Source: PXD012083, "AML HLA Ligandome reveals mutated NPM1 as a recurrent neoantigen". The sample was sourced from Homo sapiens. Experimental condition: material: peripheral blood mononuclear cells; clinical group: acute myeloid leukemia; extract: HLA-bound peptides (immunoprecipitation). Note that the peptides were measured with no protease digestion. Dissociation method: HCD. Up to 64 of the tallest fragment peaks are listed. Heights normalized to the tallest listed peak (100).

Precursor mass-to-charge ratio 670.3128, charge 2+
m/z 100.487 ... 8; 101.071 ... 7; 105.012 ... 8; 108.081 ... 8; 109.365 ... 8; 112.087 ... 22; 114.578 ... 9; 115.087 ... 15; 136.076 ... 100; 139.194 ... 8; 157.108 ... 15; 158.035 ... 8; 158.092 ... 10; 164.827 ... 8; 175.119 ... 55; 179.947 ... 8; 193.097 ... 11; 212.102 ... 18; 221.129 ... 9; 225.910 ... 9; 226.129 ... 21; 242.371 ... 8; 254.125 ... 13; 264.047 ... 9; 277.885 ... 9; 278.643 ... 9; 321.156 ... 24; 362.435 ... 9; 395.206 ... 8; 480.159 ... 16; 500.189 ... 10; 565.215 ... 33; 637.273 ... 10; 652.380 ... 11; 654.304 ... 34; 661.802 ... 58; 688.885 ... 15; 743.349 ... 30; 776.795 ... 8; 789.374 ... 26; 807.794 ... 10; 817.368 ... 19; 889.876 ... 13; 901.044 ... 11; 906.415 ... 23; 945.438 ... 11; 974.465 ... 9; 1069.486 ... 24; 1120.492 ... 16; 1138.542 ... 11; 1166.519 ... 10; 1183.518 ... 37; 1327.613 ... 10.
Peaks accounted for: 101.071 [Q immonium]; 112.087 [R-NH3 immonium]; 136.076 [Y immonium]; 157.108 [y(1)-H2O]; 158.092 [y(1)-NH3]; 175.119 [y(1)]; 254.125 [b(2)-NH3]; 321.156 [y(2)-NH3]; 395.206 [y(3)]; 637.273 [b(5)-NH3]; 654.304 [b(5)]; 661.802 [p-NH3^2]; 743.349 [y(6)]; 789.374 [a(6)]; 817.368 [b(6)]; 906.415 [y(7)]; 945.438 [b(7)]; 1069.486 [y(8)]; 1166.519 [y(9)-NH3]; 1183.518 [y(9)]
Top candidate: RNYYGYQGYR [0.99]
Chemical formula: C61H82N18O17 | Mass error: +0.4 ppm | Share of listed intensity explained: 59% | Bonds covered: 8 of 9 | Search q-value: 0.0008 | Source protein: Heterogeneous nuclear ribonucleoprotein U-like protein 2 (HNRNPUL2, Q1KMD3) | Species: Homo sapiens | Observed mass: 1338.611 Da